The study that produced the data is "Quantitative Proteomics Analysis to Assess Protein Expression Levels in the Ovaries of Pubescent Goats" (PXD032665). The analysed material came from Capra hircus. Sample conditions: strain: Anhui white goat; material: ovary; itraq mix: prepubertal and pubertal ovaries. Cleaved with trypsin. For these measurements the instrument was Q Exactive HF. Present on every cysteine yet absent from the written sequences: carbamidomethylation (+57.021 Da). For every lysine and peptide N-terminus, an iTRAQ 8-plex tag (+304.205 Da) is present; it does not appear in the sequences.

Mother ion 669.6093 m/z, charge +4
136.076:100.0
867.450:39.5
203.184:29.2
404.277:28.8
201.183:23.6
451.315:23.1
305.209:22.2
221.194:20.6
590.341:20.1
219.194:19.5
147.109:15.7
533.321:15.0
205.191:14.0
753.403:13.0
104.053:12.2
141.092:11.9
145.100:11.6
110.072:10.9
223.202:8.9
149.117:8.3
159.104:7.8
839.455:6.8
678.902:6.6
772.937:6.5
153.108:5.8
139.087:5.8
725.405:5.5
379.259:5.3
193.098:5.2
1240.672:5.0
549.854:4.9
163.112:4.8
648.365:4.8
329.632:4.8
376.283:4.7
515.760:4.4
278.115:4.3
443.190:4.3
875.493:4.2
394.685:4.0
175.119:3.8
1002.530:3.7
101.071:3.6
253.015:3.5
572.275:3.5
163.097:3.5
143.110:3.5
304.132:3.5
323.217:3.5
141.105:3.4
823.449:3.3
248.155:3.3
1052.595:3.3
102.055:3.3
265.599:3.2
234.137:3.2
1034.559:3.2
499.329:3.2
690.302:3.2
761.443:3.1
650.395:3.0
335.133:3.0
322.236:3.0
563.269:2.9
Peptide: VEGYNYTGMGNSTNKK, confident, 99%
Mods: only the fixed ones
Error: -2.7 ppm
Share of listed intensity explained: 51%
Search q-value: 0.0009
Precursor neutral mass: 2674.408 Da
Order not shown by the fragments: G8-M9, N11-S12, N14-K15
Annotated peaks:
Imm-E 102.055
Imm-M 104.053
Imm-Y 136.076
tag ion 305.209
int(GYN) 335.133
a1 376.283
b1 404.277
y1 451.315
y3++ 499.329
b2 533.321
y4++ 549.854
b3 590.341
y6++ 650.395
y7++ 678.902
a4 725.405
b4 753.403
y9++ 772.937
y10++ 823.449
a5 839.455
b5 867.450